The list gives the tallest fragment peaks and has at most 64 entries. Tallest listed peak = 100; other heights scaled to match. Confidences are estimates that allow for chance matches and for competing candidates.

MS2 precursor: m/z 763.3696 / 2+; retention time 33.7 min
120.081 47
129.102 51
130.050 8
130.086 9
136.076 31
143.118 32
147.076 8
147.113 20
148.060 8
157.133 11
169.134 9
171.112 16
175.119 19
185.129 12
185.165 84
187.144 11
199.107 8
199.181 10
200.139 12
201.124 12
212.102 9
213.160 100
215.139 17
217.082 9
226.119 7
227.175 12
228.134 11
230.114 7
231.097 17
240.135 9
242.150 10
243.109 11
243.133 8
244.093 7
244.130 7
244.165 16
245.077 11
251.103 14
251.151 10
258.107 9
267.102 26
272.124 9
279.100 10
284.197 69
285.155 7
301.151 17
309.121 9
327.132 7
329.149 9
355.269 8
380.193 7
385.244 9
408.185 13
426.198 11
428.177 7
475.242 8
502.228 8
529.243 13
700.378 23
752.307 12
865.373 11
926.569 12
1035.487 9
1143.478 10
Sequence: VLAVNQENEHLME - confident, 99%
Mods: none | Monoisotopic mass: 1524.7242 Da | Matched intensity: 30% | Bond coverage: 6 of 12 | Protein: Alpha-actinin-4 (Actn4, P57780) | Organism: Mus musculus | Measured neutral mass: 1524.725 Da | Specificity: one end was not made by the enzyme
Matched peaks:
120.081 47 none
129.102 51 none
130.050 8 y1-18
130.086 9 none
136.076 31 none
143.118 32 none
147.076 8 none
147.113 20 none
148.060 8 y1
157.133 11 none
169.134 9 none
171.112 16 none
175.119 19 none
185.129 12 none
185.165 84 a2
187.144 11 none
199.107 8 none
199.181 10 none
200.139 12 none
201.124 12 none
212.102 9 none
213.160 100 b2
215.139 17 none
217.082 9 none
226.119 7 none
227.175 12 none
228.134 11 none
230.114 7 none
231.097 17 none
240.135 9 none
242.150 10 none
243.109 11 none
243.133 8 none
244.093 7 none
244.130 7 none
244.165 16 none
245.077 11 none
251.103 14 none
251.151 10 none
258.107 9 none
267.102 26 none
272.124 9 none
279.100 10 y2
284.197 69 b3
285.155 7 int(AVN)
301.151 17 none
309.121 9 none
327.132 7 none
329.149 9 none
355.269 8 none
380.193 7 int(EHL)
385.244 9 none
408.185 13 none
426.198 11 none
428.177 7 none
475.242 8 none
502.228 8 none
529.243 13 y4
700.378 23 none
752.307 12 none
865.373 11 none
926.569 12 none
1035.487 9 none
1143.478 10 y9

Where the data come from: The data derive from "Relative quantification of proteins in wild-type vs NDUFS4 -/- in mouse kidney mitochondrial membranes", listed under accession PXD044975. Organism of origin: Mus musculus. Experimental condition: material: kidney mitochondrial membranes; genotype: Ndufs4 knockout (-/-); health: Leigh syndrome model; time: age 4-5 weeks. Proteins were subjected to digestion with trypsin. Instrument = Q Exactive HF; fragmentation = HCD.